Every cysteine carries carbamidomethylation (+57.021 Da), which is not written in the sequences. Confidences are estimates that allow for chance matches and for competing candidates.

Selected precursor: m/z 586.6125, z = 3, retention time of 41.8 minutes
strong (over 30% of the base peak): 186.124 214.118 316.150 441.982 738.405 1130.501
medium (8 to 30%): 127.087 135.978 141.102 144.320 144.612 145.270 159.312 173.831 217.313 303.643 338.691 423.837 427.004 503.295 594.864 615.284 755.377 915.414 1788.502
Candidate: NVTDVVNTCHDAGISR 0.90
PTMs: only the fixed ones
Elemental formula: C70H116N24O27S
Theoretical neutral mass: 1756.8162 Da
Precursor error: -0.3 ppm
Protein match: RNA-splicing ligase RtcB homolog (RTCB, A0A671WMT3)
Residues: 477-492
Precursor neutral mass: 1756.816 Da
Residues whose order the peaks leave open: N1-V2, T3-V5, N7-T8, H10-D11, A12-R16
Assigned peaks: 503.295 is y5, 755.377 is y7, 915.414 is y8, 1130.501 is y10, 615.284 is y11^2+, 214.118 is b2, 186.124 is a2, 316.150 is VTD internal

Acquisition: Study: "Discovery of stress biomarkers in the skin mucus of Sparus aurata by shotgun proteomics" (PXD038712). The sample was obtained from Sparus aurata. Conditions of this sample: material: skin mucus; treatment: hypoxia. Proteins were cut into peptides with trypsin. Instrument | Q Exactive.